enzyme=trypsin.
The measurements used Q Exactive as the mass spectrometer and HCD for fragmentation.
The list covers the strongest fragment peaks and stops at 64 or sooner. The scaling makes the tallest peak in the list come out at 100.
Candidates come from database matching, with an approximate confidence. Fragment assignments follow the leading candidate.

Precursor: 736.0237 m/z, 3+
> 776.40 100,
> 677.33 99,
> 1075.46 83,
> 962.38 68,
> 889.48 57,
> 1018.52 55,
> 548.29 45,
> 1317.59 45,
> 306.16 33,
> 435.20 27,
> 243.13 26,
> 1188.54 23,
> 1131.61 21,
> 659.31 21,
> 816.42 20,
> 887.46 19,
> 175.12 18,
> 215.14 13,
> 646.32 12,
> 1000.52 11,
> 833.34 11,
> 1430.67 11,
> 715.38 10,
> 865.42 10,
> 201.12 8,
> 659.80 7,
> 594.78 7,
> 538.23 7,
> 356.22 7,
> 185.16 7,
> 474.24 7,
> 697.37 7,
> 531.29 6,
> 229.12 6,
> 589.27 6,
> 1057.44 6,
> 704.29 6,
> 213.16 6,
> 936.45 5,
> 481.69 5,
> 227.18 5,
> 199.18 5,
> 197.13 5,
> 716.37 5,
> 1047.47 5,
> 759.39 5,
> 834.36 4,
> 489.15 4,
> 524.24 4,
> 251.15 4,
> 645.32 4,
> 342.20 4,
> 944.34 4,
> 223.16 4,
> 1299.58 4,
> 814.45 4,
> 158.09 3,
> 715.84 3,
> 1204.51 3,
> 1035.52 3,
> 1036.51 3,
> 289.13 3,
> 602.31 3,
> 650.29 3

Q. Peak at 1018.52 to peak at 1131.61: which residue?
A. Between the peaks lies a gap of 113.09, matching leucine or isoleucine (L/I), for which the residue mass is 113.08.

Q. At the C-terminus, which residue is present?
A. Arginine, i.e. R.

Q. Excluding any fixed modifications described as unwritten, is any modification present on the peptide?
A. No, nothing to report.

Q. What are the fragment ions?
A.
y1+: 175.12
y2+: 306.16
y3+: 435.20
y4+: 548.29
y5+: 677.33
y6+: 776.40
y7+: 889.48
y8+: 1018.52
y9+: 1131.61
b4+: 474.24
b5+: 589.27
b6+: 704.29
b7+: 833.34
b8+: 962.38
b8++: 481.69
b9+: 1075.46
b9++: 538.23
b10+: 1188.54
b10++: 594.78
b11+: 1317.59
b12+: 1430.67
b12++: 715.84
y1-NH3+: 158.09
y2-NH3+: 289.13
y8-H2O+: 1000.52
b9-H2O+: 1057.44
b11-H2O+: 1299.58
b11-H2O++: 650.29
a9+: 1047.47
int LV-CO: 185.16
int IL-CO: 199.18
int VE-CO: 201.12
int LV: 213.16
int EI-CO: 215.14
int IL: 227.18
int VE: 229.12
int EI: 243.13
int ELV: 342.20
int EIL: 356.22
int DDEE: 489.15

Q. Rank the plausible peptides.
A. KDMVDDEEILELVELEMR (0.90)